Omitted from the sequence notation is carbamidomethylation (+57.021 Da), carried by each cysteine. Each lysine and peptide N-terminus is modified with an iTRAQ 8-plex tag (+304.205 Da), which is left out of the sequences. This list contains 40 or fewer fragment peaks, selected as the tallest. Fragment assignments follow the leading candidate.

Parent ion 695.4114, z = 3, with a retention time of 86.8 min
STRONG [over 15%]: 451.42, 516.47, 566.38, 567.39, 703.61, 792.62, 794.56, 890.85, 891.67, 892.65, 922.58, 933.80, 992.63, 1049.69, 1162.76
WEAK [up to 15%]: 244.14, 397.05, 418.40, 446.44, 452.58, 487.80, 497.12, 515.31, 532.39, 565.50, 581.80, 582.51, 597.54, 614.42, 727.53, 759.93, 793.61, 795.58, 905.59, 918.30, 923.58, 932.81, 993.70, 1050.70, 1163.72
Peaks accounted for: 566.38 = y2; 891.67 = b5; 794.56 = y4; 516.47 = b7-H2O++; 451.42 = y1; 792.62 = b4; 1049.69 = b7; 922.58 = y5; 703.61 = y10++ or b10++; 892.65 = b5 isotope; 992.63 = b6; 567.39 = y2 isotope; 1162.76 = b8; 795.58 = y4 isotope; 515.31 = b2-NH3; 793.61 = b4 isotope; 1050.70 = b7 isotope; 905.59 = y5-NH3; 532.39 = b2; 581.80 = b8++; 446.44 = b5++; 1163.72 = b8 isotope; 597.54 = y8++; 452.58 = y1 isotope; 923.58 = y5 isotope; 397.05 = b4++; 487.80 = b6-H2O++; 759.93 = b11++; 497.12 = b6++; 418.40 = b1; 993.70 = b6 isotope
Best hit: LNFIVTGLQDIDK (prob. 99%)
Precursor error: -0.7 ppm | Matched intensity: 85% | Source protein: Mediator of RNA polymerase II transcription subunit 10 (Med10, D4A7K6) | Protein positions: 41-53

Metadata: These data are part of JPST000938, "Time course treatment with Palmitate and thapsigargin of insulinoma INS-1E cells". The specimen is from Rattus rattus. Sample details: material: INS-1E insulinoma cells; strain: INS-1E. The peptides come from proteins digested with trypsin. Instrument: LTQ Orbitrap Velos; fragmentation: CID. MS2 resolution: low (0.5 m/z tolerance).